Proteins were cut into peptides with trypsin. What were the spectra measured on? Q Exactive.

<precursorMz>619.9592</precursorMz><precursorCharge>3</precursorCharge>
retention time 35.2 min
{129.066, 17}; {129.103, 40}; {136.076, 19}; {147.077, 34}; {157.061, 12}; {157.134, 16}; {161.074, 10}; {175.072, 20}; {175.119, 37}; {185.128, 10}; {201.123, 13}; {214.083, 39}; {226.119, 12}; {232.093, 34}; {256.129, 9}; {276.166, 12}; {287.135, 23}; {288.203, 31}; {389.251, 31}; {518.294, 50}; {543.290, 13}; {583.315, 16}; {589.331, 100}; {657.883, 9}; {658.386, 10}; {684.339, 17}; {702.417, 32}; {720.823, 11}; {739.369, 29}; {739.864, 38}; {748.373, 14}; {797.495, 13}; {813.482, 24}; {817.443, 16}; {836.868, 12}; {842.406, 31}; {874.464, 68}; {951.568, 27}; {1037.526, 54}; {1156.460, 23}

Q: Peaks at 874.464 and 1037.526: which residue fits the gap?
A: The gap comes to 163.062. The residue that fits is tyrosine (Y), residue mass 163.063.

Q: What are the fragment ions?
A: y1 +R at 175.119, y2 +T at 276.166, y3 +I at 389.251, y4 +E at 518.294, y5 +A at 589.331, y6 +I at 702.417, y7 +D at 817.443, y8 +G at 874.464, y9 +Y at 1037.526, y10 2+ +K at 583.315, y12 2+ +SD at 684.339, y13 2+ +Q at 748.373, y15 2+ +GM at 842.406, b2 +SS at 175.072, b3 +G at 232.093, b11 at 1156.460, y13-H2O 2+ at 739.369, y13-NH3 2+ at 739.864, b2-H2O at 157.061, b3-H2O at 214.083, a2 at 147.077, internal IA-CO at 157.134, internal IA at 185.128, Y immonium at 136.076

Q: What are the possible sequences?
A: SSGMQSDKYGDIAEITR
Estimated confidence: confident
Not ruled out: -

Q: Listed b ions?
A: b2, b3 and b11.

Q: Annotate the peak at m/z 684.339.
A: The peak at m/z 684.339 belongs to y12 2+, i.e. the last 12 residues (SDKYGDIAEITR), charge 2+.

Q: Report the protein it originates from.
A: FAD-binding PCMH-type domain-containing protein (FRAAL2801, Q0RM07), residues 233 to 249.